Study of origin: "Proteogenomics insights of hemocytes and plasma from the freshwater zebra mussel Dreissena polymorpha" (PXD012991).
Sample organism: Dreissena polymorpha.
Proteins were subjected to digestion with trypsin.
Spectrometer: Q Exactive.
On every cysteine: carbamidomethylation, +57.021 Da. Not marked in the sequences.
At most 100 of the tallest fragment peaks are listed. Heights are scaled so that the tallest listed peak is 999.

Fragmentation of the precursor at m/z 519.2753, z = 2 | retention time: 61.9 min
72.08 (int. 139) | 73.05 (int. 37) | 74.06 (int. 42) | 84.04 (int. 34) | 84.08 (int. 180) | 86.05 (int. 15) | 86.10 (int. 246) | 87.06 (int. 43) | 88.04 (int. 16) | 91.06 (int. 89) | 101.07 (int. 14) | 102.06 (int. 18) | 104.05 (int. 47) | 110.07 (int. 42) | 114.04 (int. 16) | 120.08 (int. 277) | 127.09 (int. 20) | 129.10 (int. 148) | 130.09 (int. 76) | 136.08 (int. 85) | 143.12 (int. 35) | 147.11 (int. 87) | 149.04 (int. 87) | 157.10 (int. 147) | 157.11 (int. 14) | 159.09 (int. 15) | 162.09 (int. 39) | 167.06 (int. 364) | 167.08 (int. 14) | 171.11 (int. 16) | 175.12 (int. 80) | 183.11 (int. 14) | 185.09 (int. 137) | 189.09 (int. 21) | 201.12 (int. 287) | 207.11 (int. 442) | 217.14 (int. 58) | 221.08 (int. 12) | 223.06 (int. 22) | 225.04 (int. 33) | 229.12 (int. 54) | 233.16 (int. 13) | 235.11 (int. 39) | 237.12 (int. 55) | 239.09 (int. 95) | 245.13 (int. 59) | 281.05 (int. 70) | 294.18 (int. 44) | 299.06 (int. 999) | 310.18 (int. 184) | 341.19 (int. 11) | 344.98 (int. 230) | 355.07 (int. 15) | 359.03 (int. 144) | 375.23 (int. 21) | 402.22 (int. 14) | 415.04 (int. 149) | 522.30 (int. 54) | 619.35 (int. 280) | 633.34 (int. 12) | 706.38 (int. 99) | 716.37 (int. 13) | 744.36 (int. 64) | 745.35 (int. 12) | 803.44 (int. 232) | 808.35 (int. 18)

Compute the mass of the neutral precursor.
1036.536 Da; that is (m/z − 1.00728) times 2.

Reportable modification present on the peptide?
No modifications to list.

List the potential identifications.
- SFPSPFISR [99%]

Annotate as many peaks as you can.
86.10,Imm-L/I
120.08,Imm-F
175.12,y1
207.11,a2
235.11,b2
310.18,y5^2+
375.23,y3
402.22,y7^2+
522.30,y4
619.35,y5
706.38,y6
803.44,y7

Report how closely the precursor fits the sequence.
The calculated m/z comes out at 519.2744, for an error of +1.8 ppm.

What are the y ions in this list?
y1, y3, y4, y5, y6 and y7.